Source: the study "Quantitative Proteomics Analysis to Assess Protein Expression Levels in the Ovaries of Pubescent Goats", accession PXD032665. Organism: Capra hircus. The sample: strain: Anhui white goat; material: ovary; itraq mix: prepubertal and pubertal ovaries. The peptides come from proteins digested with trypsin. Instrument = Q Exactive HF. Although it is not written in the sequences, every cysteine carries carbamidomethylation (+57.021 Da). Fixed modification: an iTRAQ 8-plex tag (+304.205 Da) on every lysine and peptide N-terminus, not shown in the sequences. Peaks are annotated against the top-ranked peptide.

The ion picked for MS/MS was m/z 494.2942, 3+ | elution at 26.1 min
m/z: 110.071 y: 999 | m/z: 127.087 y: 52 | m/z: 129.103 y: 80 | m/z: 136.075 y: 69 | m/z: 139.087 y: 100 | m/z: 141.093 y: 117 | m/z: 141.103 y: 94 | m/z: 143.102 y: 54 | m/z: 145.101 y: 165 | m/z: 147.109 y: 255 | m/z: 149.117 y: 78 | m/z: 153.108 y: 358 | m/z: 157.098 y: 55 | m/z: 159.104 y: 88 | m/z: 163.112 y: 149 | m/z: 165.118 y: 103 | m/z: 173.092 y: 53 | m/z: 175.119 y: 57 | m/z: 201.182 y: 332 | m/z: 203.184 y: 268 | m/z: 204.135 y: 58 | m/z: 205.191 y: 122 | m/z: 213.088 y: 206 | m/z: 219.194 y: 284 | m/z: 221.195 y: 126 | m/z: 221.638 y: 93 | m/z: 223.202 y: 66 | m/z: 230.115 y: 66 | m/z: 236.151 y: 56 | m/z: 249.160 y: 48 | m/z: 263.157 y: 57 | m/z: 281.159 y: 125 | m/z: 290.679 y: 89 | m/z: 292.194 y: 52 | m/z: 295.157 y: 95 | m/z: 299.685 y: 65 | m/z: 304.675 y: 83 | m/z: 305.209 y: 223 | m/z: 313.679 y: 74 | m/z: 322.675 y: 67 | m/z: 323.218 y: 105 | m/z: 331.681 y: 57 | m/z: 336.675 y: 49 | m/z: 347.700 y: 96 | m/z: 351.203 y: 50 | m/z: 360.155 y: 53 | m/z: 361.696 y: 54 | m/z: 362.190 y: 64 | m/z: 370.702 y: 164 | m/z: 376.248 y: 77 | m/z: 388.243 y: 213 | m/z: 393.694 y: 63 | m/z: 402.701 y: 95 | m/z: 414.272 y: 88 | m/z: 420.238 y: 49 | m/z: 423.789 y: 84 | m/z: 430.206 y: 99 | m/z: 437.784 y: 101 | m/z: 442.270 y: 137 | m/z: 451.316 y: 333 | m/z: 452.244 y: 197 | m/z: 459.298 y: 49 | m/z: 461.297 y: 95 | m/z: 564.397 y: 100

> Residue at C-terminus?
Lysine, i.e. K.

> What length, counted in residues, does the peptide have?
A total of 7 residues.

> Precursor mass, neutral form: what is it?
Multiplying (m/z − 1.00728) by 3 gives a neutral mass of 1479.861 Da.

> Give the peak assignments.
451.316 = y_1, 564.397 = y_2, 452.244 = b_1, 295.157 = b_2^2, 402.701 = b_4^2, 437.784 = y_5-H2O^2, 336.675 = b_3-H2O^2, 393.694 = b_4-H2O^2, 110.071 = imm. H, 305.209 = intact tag

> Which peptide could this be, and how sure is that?
M[+15.9949]HTNLLK, confident, 98%

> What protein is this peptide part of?
Carboxypeptidase B2 (CPB2, A0A8C2Y3C6), residues 264 to 270.

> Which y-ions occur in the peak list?
y1 and y2.

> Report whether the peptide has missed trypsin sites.
Missed cleavages: none.

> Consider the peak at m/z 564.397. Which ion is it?
Identity of m/z 564.397: y_2 - the last 2 residues (LK), charge 1+.